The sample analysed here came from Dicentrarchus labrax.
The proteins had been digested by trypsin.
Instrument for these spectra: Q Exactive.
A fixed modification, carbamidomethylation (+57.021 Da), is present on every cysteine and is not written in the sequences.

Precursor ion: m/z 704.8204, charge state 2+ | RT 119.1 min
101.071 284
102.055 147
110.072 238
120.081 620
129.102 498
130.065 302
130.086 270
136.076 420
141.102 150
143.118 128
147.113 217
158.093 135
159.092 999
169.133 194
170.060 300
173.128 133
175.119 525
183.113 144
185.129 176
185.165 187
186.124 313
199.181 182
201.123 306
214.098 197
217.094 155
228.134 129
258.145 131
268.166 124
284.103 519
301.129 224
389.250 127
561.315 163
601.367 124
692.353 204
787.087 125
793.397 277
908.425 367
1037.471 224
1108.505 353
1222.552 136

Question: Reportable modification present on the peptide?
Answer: No, there is none to report.

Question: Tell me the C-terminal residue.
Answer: R = arginine.

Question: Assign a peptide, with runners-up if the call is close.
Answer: WNAEDTMSWLR - 0.99

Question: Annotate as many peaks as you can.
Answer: 159.092 = imm(W), 175.119 = y1, 284.103 = b2-NH3, 908.425 = y7, 1108.505 = y9, 793.397 = y6, 301.129 = b2, 1037.471 = y8, 692.353 = y5, 561.315 = y4, 102.055 = imm(E), 1222.552 = y10, 158.093 = y1-NH3

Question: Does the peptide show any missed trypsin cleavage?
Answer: Missed sites: 0.

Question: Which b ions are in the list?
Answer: b2.

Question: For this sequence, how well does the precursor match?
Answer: Theory gives m/z 704.8193; the error is then +1.5 ppm.

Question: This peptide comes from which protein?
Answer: mRNA (2'-O-methyladenosine-N(6)-)-methyltransferase (A0A8P4FXU2), residues 300 to 310 (other genes whose proteins hold it: 3).